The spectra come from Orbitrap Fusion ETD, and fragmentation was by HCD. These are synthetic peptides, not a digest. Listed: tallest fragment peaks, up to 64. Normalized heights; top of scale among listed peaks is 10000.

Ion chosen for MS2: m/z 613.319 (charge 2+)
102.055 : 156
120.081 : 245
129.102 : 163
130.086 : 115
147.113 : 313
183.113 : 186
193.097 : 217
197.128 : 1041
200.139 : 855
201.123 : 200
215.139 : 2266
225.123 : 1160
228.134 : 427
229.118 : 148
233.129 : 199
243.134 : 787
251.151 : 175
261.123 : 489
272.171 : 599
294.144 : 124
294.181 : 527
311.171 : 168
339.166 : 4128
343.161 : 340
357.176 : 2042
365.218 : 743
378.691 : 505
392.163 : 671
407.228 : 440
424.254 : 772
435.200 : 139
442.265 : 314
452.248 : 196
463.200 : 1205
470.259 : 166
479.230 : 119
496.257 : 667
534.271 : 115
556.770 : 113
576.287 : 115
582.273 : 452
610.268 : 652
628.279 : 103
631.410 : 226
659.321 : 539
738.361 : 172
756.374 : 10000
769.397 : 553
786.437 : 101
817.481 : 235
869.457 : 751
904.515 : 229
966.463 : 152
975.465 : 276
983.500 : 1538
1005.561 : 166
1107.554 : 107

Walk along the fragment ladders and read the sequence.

A precursor at m/z 613.319 with charge 2+ means a neutral mass of 1224.623 Da.

The y series is read from the C-terminus and starts from water plus a proton (19.018):
y1 147.113: +128.095 = K
y2 294.181: +147.068 = F
y3 365.218: +71.037 = A
y4 496.257: +131.039 = M
y5 659.321: +163.064 = Y
y6 756.374: +97.053 = P
y7 869.457: +113.083 = L/I
y8 983.500: +114.043 = N
Gap from the last y ion to MH+: 242.13 = a gap (could be E + L/I, or K + N, in either order)

b ladder from the N-terminus, baseline proton = 1.007:
b2 243.134: +242.127 = a gap (could be E + L/I, or K + N, in either order)
b3 357.176: +114.042 = N
b4 470.259: +113.083 = L/I

From these steps alone: <gap 242.127>NLPYMAFK. Leu and Ile weigh the same, so both are written L.

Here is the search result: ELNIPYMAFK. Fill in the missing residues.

Gap 242.127 -> EL (242.127)
The peptide's calculated mass is 1224.621 Da.

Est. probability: 0.99
Ions assigned:
y6 756.374
b3-H2O 339.166
a2 215.139
b3 357.176
y8 983.500
internal PYMA 463.200
b2-H2O 225.123
internal LN-CO 200.139
b2 243.134
y7 869.457
y3 365.218
internal PYM 392.163
y4 496.257
internal PYMAF 610.268
y5 659.321
y2 294.181
y6 2+ 378.691
internal PY 261.123
internal LN 228.134
a4 442.265
y1 147.113
imm F 120.081
internal PY-CO 233.129
b4-H2O 452.248
b4 470.259
y1-H2O 129.102
a1 102.055
y4-NH3 479.230
y1-NH3 130.086